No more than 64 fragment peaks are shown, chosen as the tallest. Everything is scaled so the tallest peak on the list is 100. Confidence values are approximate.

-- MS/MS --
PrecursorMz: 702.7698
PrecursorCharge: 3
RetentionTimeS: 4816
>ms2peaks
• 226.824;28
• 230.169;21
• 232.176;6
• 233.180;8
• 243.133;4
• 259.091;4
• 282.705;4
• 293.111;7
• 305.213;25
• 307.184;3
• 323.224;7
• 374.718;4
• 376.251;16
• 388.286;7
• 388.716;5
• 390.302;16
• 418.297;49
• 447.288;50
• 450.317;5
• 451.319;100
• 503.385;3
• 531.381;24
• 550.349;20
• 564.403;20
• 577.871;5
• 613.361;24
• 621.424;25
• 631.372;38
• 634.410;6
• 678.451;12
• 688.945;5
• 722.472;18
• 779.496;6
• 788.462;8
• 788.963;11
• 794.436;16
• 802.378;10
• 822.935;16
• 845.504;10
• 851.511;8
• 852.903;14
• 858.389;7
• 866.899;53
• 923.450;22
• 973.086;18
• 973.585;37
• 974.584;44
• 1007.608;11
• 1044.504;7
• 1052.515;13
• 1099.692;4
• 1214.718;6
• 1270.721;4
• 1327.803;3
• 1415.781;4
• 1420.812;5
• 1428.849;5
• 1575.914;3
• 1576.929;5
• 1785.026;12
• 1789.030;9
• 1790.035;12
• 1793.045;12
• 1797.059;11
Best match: (+304.21)-LIFTLDESK(+304.21)K(+304.21) [secure]
Chemical formula: C79[13C]21H167N15[15N]6O26; Theoretical neutral mass: 2105.2918 Da; Mass error: -2.0 ppm; Backbone bonds with an ion: 7 of 9; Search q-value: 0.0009; Source protein: Uncharacterized protein (Bd0214, Q6MR82); Species: Bdellovibrio bacteriovorus; Precursor neutral mass: 2105.288 Da; Residues the ladder does not order: E7-K9
Peak assignments:
y1 451.319
b1 418.297
intact tag 305.213
b2 531.381
y4++ 550.349
a1 390.302
b3 678.451
y8++ isotope 788.963
b6 1007.608
y8++ 788.462
y5 1214.718
b4 779.496
y8 isotope 1576.929
y7 1428.849
y4 1099.692
y8 1575.914
y6 1327.803
a2 503.385

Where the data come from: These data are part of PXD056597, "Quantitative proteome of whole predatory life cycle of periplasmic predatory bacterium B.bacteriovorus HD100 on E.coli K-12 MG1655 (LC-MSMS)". Sample origin: Bdellovibrio bacteriovorus HD100. Sample details: strain: HD100 and K-12 MG1655; material: cell pellet; genotype: wild type; medium: Ca/HEPES buffer. Digestion protease: trypsin. The experiment used Orbitrap Fusion Lumos as its mass spectrometer.